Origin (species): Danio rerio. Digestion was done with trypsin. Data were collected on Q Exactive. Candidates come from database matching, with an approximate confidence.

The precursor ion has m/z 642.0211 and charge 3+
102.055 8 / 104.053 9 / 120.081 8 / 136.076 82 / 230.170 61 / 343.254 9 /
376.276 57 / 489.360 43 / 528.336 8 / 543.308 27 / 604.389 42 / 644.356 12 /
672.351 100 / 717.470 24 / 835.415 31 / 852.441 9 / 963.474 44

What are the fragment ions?
672.351: b4
136.076: immonium Y
230.170: intact tag
376.276: y1
963.474: b6
489.360: y2
604.389: y3
835.415: b5
543.308: b3
717.470: y4
644.356: a4
104.053: immonium M
102.055: immonium E

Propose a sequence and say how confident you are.
[+229.1629]-QGQEYQMLLDIK[+229.1629] (99%)